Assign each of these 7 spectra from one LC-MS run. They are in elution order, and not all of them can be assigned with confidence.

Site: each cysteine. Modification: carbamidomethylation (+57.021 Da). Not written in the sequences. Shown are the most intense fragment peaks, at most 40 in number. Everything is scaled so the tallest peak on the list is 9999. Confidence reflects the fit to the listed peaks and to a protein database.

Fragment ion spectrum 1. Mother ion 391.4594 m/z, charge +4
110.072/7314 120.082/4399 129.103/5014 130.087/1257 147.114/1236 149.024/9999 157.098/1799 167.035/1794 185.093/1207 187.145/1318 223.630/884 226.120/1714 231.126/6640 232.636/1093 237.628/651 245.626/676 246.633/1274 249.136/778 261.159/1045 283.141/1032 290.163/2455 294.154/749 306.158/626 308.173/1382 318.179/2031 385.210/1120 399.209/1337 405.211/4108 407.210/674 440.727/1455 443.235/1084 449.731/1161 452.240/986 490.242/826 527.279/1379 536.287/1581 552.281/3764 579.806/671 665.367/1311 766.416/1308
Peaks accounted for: 147.114 = y1 +K, 261.159 = y2 +N, 318.179 = y3 +G, 405.211 = y4 +S, 552.281 = y5 +F, 665.367 = y6 +L, 766.416 = y7 +T, 452.240 = y8++ +H, 536.287 = y10++ +PA, 308.173 = b2 +(ac)-KH, 246.633 = b4++ +PS, 399.209 = b7++ +PAH, 449.731 = b8++ +T, 579.806 = b10++ +LF, 129.103 = y1-H2O, 130.087 = y1-NH3, 443.235 = y8-H2O++, 527.279 = y10-H2O++, 290.163 = b2-H2O, 237.628 = b4-H2O++, 440.727 = b8-H2O++, 157.098 = internal PS-CO, 185.093 = internal PS, 306.158 = internal PAH, 490.242 = internal PSPAH, 110.072 = imm H, 120.082 = imm F
Sequence: (ac)-KHPSPAHTLFSGNK
Estimated probability: 99%
PTMs: acetylation on the N-terminus; Molecular formula: C70H107N21O20; Calculated mass: 1561.8001 Da; Bonds covered: 10 of 13; Protein: Protein N-terminal asparagine amidohydrolase (NTAN1, Q96AB6); Observed mass: 1561.808 Da; Order taken from the database: K1-H2, P3-S4, P5-A6

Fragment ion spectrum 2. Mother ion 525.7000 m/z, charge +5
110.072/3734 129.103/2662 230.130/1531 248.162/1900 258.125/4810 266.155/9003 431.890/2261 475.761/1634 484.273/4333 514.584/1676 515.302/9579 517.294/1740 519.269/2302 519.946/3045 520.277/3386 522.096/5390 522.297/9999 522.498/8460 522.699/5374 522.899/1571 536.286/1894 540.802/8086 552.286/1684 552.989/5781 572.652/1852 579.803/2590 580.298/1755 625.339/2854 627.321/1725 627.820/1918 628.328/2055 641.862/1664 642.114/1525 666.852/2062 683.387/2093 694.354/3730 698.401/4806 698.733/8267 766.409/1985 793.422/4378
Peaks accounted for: 266.155 = y4++, 484.273 = y8++, 515.302 = y13+++, 572.652 = y15+++ +GD, 625.339 = y17+++ +SA, 540.802 = b10++, 552.989 = b15+++, 698.401 = b19+++, 475.761 = y8-NH3++, 579.803 = y10-NH3++, 522.096 = parent-NH3^5, 110.072 = imm H, 522.297 = parent-NH3^5 isotope, 522.498 = parent-NH3^5 2nd isotope, 522.699 = parent-NH3^5 3rd isotope, 698.733 = b19+++ isotope
Sequence: RVRLPQSAGDLVRAHPPLEERAR with an M+1 precursor
Estimated probability: 60%
Observed mass: 2623.464 Da (M+1 peak)

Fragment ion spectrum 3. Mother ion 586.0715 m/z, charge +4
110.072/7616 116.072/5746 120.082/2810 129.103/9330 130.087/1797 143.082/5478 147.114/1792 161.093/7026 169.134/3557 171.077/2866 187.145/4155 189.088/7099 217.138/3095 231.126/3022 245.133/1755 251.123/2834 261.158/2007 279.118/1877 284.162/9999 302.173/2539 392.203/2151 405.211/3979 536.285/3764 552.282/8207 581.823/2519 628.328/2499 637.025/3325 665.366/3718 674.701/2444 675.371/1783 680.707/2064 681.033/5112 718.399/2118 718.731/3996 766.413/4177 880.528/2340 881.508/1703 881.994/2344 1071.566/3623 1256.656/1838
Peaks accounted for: 147.114 = y1 +K, 261.158 = y2 +N, 405.211 = y4 +SG, 552.282 = y5 +F, 665.366 = y6 +L, 766.413 = y7 +T, 1071.566 = y10 +PAH, 536.285 = y10++, 628.328 = y12++ +PS, 637.025 = y17+++, 680.707 = y18+++ +M, 718.399 = y19+++ +L, 189.088 = b2 +ST, 302.173 = b3 +L, 675.371 = b18+++, 129.103 = y1-H2O, 130.087 = y1-NH3, 171.077 = b2-H2O, 284.162 = b3-H2O, 161.093 = a2, 217.138 = internal LM-CO, 245.133 = internal LM, 251.123 = internal MF-CO, 279.118 = internal MF, 392.203 = internal LMF, 110.072 = imm H, 120.082 = imm F, 718.731 = y19+++ isotope
Sequence: STLMFLKKHPSPAHTLFSGNK
Estimated probability: 99%
PTMs: none; Molecular formula: C107H169N29O28S; Calculated mass: 2340.2413 Da; Bonds covered: 12 of 20; Protein: Protein N-terminal asparagine amidohydrolase (NTAN1, Q96AB6); Observed mass: 2340.257 Da; Order taken from the database: S1-T2, F5-H9, P10-S11, P12-H14

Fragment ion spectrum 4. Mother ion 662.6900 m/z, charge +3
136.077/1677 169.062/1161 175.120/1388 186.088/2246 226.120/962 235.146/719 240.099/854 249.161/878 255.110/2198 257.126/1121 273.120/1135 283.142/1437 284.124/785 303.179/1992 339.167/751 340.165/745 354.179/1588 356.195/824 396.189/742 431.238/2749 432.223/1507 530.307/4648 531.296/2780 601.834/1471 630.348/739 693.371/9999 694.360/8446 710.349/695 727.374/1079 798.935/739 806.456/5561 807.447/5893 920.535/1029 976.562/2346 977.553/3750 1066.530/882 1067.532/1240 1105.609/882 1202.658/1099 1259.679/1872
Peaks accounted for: 175.120 = y1 +R, 303.179 = y2 +Q, 431.238 = y3 +Q, 530.307 = y4 +V, 693.371 = y5 +Y, 806.456 = y6 +L, 976.562 = y8 +GL, 1105.609 = y9 +Q(deam), 1202.658 = y10 +P, 601.834 = y10++, 1259.679 = y11 +G, 630.348 = y11++, 186.088 = b2 +GQ, 273.120 = b3 +S, 727.374 = b7, 169.062 = b2-NH3, 255.110 = b3-H2O, 354.179 = b4-H2O, 710.349 = b7-NH3, 257.126 = internal QQ, 284.124 = internal GPQ(deam), 356.195 = internal VQQ, 136.077 = imm Y
Sequence: GQSVQQVGPQ(deam)GLLYVQQR
Estimated probability: 65%
Close rivals: GQSVQQVGPQGLLYVQ(deam)QR (confidence 30%)
Positional isomers that this scan does not fully resolve.
Protein: Protein N-terminal asparagine amidohydrolase (NTAN1, Q96AB6); Observed mass: 1985.048 Da

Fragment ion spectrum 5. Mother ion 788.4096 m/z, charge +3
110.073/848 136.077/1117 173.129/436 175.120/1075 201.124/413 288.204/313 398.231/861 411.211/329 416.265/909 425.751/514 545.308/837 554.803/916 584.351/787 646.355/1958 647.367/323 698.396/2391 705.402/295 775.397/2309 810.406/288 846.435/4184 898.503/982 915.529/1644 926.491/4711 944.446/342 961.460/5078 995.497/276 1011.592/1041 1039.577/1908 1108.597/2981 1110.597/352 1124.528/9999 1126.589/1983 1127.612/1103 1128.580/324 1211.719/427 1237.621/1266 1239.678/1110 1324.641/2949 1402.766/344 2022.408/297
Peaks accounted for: 175.120 = y1 +R, 288.204 = y2 +L, 416.265 = y3 +Q, 545.308 = y4 +E, 646.355 = y5 +T, 775.397 = y6 +E, 846.435 = y7 +A, 961.460 = y8 +D, 1124.528 = y9 +Y, 1237.621 = y10 +I, 1324.641 = y11 +S, 584.351 = b6, 698.396 = b8 +GG, 398.231 = b9++ +P, 926.491 = b10 +M, 1039.577 = b11 +I, 1239.678 = b13 +SI, 1402.766 = b14 +Y, 944.446 = y8-NH3, 1108.597 = b12-H2O, 554.803 = b12-H2O++, 898.503 = a10, 173.129 = internal IS-CO, 201.124 = internal IS, 136.077 = imm Y
Sequence: AARTLAGGPMISIYDAETEQLR
Estimated probability: 99%
PTMs: none; Molecular formula: C101H167N29O34S; Calculated mass: 2362.1951 Da; Bonds covered: 15 of 21; Protein: Protein N-terminal asparagine amidohydrolase (NTAN1, Q96AB6); Observed mass: 2362.207 Da; Order taken from the database: A1-A6

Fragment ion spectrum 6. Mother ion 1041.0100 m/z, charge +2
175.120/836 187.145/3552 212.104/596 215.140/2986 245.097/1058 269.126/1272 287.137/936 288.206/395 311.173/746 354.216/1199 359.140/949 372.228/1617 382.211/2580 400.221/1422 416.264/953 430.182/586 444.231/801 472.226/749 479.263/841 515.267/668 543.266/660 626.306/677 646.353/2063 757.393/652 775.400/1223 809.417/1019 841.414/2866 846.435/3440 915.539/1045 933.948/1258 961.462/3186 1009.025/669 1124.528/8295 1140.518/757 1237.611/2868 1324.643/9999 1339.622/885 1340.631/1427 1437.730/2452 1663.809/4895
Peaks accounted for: 175.120 = y1 +R, 288.206 = y2 +L, 416.264 = y3 +Q, 646.353 = y5 +TE, 775.400 = y6 +E, 846.435 = y7 +A, 961.462 = y8 +D, 1124.528 = y9 +Y, 1237.611 = y10 +I, 1324.643 = y11 +S, 1437.730 = y12 +I, 841.414 = y14++ +PM(ox), 933.948 = y17++ +AGG, 215.140 = b2 +TL, 400.221 = b5 +AGG, 757.393 = b8 +PM(ox)I, 1663.809 = y14-H2O, 809.417 = y14-CH4SO++, 382.211 = b5-H2O, 479.263 = b6-H2O, 187.145 = a2, 372.228 = a5, 1009.025 = parent-CH4SO++, 212.104 = internal GGP, 245.097 = internal PM(ox), 359.140 = internal GGPM(ox)
Sequence: TLAGGPM(ox)ISIYDAETEQLR
Estimated probability: 90%
PTMs: oxidation on M7; Molecular formula: C89H145N23O32S; Calculated mass: 2080.0147 Da; Bonds covered: 13 of 18; Protein: Protein N-terminal asparagine amidohydrolase (NTAN1, Q96AB6); Observed mass: 2080.005 Da; Order taken from the database: T1-L2, A3-G5, P6-M7, T15-E16

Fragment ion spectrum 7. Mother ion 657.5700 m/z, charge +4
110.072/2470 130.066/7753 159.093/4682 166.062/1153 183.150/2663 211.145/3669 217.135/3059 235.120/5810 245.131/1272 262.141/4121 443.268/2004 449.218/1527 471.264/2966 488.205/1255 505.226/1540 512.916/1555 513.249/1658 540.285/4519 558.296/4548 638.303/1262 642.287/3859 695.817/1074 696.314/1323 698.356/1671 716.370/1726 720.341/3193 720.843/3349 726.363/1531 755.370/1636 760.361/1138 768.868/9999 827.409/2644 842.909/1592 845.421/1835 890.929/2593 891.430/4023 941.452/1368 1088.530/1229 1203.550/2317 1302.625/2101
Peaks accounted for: 262.141 = y2 +DK, 505.226 = y4 +QD, 642.287 = y5 +H, 755.370 = y6 +L, 941.452 = y7 +W, 1088.530 = y8 +F, 1203.550 = y9 +D, 1302.625 = y10 +V, 720.341 = y11++ +H, 768.868 = y12++ +P, 512.916 = y12+++, 890.929 = y14++ +PF, 488.205 = y4-NH3, 760.361 = y12-NH3++, 217.135 = internal PF-CO, 235.120 = internal PH, 245.131 = internal PF, 449.218 = internal PHVD, 110.072 = imm H, 159.093 = imm W, 513.249 = y12+++ isotope, 720.843 = y11++ isotope, 891.430 = y14++ isotope
Sequence: (ac)-IGPYSWTPFPHVDFWLHQDDK
Estimated probability: 99%
PTMs: acetylation on the N-terminus; Molecular formula: C127H167N29O33; Calculated mass: 2626.2281 Da; Bonds covered: 11 of 20; Protein: Protein N-terminal asparagine amidohydrolase (NTAN1, Q96AB6); Observed mass: 2626.251 Da; Order taken from the database: I1-T7, P8-F9, Q18-D19, D20-K21

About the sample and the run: The origin of the sample is Homo sapiens. Proteins were proteolysed with trypsin. Precursors were fragmented using HCD.